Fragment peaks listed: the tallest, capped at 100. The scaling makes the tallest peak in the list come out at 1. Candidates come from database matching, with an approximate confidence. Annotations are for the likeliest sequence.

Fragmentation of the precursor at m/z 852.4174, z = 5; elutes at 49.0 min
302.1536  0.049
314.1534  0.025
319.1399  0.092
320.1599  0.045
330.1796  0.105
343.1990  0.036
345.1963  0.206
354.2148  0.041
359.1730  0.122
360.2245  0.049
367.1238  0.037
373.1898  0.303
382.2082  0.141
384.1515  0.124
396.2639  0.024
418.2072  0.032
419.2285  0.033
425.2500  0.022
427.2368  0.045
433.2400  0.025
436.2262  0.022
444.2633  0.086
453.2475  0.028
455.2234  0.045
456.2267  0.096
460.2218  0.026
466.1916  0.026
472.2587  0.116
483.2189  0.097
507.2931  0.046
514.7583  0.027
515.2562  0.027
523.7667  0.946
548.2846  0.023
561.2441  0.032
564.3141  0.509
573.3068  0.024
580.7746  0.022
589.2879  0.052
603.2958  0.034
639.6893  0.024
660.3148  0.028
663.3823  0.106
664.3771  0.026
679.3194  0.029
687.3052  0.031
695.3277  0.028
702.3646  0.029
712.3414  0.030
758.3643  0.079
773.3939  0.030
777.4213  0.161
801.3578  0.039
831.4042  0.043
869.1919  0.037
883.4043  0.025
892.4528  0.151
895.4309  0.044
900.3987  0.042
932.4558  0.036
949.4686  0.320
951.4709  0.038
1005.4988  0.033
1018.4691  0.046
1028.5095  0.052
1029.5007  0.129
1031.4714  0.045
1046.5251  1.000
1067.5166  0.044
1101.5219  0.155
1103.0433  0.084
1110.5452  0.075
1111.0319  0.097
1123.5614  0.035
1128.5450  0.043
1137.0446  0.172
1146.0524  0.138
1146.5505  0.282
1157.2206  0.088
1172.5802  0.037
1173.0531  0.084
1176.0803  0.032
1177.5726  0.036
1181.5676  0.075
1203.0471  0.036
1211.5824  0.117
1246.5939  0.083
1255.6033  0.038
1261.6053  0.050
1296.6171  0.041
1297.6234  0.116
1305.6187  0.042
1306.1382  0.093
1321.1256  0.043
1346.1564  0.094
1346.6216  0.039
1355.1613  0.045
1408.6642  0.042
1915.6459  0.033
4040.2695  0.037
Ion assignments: 360.2245 y3 +NVK; 507.2931 y4 +F; 564.3141 y5 +G; 663.3823 y6 +V; 777.4213 y7 +N; 892.4528 y8 +D; 949.4686 y9 +G; 1046.5251 y10 +P; 523.7667 y10++; 1177.5726 y11 +M; 589.2879 y11++; 373.1898 b4; 472.2587 b5 +V; 573.3068 b6 +T; 343.1990 y3-NH3; 932.4558 y9-NH3; 1028.5095 y10-H2O; 514.7583 y10-H2O++; 515.2562 y10-NH3++; 580.7746 y11-NH3++; 895.4309 y17-H2O++; 702.3646 b7-H2O; 345.1963 a4; 444.2633 a5; 302.1536 internal GMI; 319.1399 internal GFN; 320.1599 internal TFA; 382.2082 internal PANV; 384.1515 internal PGDN; 418.2072 internal NVGF; 419.2285 internal VTFA; 483.2189 internal PGDNV
Possible identities: {"AGMIVTFAPANVTTEVKSVEMHHETLESAMPGDNVGFNVK": 0.90}
Monoisotopic mass: 4257.0545 Da
Share of listed intensity explained: 56%
Bond coverage: 12 of 39
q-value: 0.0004
Neutral mass: 4257.051 Da

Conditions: The biological source of the sample is Salmo salar. The study tested how diets with graded levels of black soldier fly larvae meal or paste, replacing part of the protein of a fishmeal and plant protein control diet, affect gut health, immune response and the skin mucus proteome of pre-smolt Atlantic salmon. Seven diets (two controls, three larvae meal levels, two larvae paste levels) were fed to triplicate tanks for seven weeks, and skin mucus from three fish per diet was analysed by label-free proteomics. Skin mucus soluble protein (20 µg in PBS, pH 8 with ammonium bicarbonate) digested with trypsin overnight; nanoLC (Ultimate 3000) coupled to Q Exactive LC-MS/MS; MaxQuant label-free (MaxLFQ) quantification against salmon proteome. Recorded for this sample: material: skin mucus; time: 7 weeks of feeding. The proteins underwent trypsin digestion. The measurements used Q Exactive as the mass spectrometer and HCD for fragmentation.